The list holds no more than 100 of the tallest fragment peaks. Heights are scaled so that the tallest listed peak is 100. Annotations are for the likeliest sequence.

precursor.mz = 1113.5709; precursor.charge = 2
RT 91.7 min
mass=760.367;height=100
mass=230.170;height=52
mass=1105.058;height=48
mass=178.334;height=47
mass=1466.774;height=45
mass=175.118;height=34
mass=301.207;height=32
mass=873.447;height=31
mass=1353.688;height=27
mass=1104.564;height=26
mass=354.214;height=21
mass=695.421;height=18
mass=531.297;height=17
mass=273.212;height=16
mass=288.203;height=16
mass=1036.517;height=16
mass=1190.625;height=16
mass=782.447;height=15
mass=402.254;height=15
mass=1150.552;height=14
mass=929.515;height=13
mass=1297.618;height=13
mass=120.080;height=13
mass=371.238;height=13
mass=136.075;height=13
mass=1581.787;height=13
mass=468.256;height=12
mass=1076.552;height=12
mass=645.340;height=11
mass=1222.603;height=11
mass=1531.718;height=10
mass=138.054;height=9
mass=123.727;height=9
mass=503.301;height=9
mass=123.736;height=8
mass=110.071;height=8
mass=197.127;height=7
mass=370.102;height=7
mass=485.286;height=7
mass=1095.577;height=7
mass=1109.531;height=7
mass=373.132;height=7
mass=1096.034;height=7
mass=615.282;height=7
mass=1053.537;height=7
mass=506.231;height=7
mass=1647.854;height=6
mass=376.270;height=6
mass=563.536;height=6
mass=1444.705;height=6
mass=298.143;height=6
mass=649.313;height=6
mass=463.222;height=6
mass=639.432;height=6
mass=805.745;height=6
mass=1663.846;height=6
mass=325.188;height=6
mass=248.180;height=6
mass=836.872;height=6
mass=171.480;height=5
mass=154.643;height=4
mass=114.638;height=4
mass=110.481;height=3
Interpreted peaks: y1 +R = 175.118 | y3 +PV = 371.238 | y4 +N = 485.286 | y6 +PL = 695.421 | y7 +S = 782.447 | y8 +F = 929.515 | y10 +NF = 1190.625 | y11 +Y = 1353.688 | y12 +I = 1466.774 | y13 +D = 1581.787 | b1 +(+229.16)-A = 301.207 | b2 +T = 402.254 | b3 +E = 531.297 | b4 +N = 645.340 | b5 +D = 760.367 | b6 +I = 873.447 | b7 +Y = 1036.517 | b8 +N = 1150.552 | b9 +F = 1297.618 | b11 +FS = 1531.718 | y3-NH3 = 354.214 | y4-NH3 = 468.256 | a1 = 273.212 | a3 = 503.301 | p-H2O^2+ = 1104.564 | p-NH3^2+ = 1105.058 | PV internal = 197.127 | PLN internal = 325.188 | imm F = 120.080 | imm Y = 136.075 | intact tag = 230.170
Putative peptide: (+229.16)-ATENDIYNFFSPLNPVR [very strong]
Mods: a TMT 6/10/11-plex tag on the N-terminus | Calculated monoisotopic mass: 2225.1320 Da | Share of listed intensity explained: 72% | Backbone bonds with an ion: 14 of 16 | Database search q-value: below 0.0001 | Observed mass: 2225.127 Da | Residues the ladder does not order: P12-L13, P15-V16

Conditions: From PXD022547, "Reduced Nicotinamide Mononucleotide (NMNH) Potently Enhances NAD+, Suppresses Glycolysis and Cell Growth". Species: Homo sapiens. Proteins extracted in 8 M urea, reduced, alkylated, trypsin digested 14 h, TMT sixplex labelled, pooled, desalted, HPLC fractionated; nano-LC-MS/MS on Orbitrap Fusion Lumos in data-dependent acquisition. Recorded for this sample: material: cultured cells. Proteins were digested with trypsin. Acquisition details: instrument Orbitrap Fusion Lumos, fragmentation HCD.